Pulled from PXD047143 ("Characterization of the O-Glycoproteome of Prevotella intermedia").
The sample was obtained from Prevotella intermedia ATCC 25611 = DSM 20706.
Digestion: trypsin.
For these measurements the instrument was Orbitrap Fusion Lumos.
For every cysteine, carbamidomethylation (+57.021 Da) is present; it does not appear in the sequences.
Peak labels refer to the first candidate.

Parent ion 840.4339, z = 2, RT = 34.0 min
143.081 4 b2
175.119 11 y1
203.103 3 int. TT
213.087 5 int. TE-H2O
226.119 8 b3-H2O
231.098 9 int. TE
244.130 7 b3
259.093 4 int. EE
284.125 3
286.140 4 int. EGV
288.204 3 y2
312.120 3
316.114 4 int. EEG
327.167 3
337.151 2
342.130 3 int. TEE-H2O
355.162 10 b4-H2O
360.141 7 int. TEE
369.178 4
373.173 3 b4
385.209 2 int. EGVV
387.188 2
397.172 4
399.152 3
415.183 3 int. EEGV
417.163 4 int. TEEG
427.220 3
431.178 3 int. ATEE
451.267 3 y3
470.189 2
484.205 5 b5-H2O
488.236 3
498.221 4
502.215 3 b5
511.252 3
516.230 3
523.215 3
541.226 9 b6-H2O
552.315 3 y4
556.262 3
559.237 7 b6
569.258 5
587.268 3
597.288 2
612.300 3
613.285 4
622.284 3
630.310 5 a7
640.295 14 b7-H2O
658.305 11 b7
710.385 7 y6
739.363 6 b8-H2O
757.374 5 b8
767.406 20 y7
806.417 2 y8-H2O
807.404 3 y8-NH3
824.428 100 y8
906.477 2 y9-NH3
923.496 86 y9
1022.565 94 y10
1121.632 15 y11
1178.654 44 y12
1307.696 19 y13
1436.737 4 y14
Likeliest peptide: AATEEGVVVGGGTTYIR
Estimated probability: 99%
Modifications: none
Elemental formula: C72H118N20O26
Monoisotopic mass: 1678.8526 Da
Precursor mass error: +0.4 ppm
Bonds covered: 14 of 16
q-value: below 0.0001
Observed mass: 1678.853 Da
Order taken from the database: G12-T13